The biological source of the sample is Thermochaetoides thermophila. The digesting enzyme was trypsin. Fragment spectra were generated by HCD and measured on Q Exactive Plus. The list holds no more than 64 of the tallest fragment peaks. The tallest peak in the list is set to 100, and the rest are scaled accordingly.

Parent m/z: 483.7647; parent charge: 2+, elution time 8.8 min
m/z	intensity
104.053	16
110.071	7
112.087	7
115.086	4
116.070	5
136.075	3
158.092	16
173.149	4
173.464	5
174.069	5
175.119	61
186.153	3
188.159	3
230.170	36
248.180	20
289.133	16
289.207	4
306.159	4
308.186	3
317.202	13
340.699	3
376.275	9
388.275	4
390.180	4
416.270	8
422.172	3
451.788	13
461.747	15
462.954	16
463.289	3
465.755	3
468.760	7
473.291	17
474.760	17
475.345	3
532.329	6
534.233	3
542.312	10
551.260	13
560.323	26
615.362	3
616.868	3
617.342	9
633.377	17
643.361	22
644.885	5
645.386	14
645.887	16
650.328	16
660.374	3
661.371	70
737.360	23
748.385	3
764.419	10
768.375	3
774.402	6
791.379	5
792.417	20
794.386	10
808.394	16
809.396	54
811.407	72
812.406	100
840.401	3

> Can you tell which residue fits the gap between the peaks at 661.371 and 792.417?
gap=131.046; residue=methionine (M); residue mass=131.040

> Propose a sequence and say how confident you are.
(+229.16)-SVGSTMR (secure)

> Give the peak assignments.
b5: 661.371
y1: 175.119
cleaved tag: 230.170
b4: 560.323
b5-18: 643.361
b6: 792.417
b3: 473.291
a5: 633.377
precursor-18(2+): 474.760
y1-17: 158.092
y6: 650.328
y2-17: 289.133
immonium M: 104.053
y5: 551.260
b1: 317.202
a6: 764.419
b4-18: 542.312
b2: 416.270
immonium R-17: 112.087
b6-18: 774.402
a4: 532.329
a2: 388.275
y2: 306.159
a1: 289.207
y3-17: 390.180
y5-17: 534.233

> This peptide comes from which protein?
Cleavage and polyadenylation specificity factor subunit 2 (CTHT_0017020, G0S2F2, Chaetomium thermophilum), residues 322 to 328.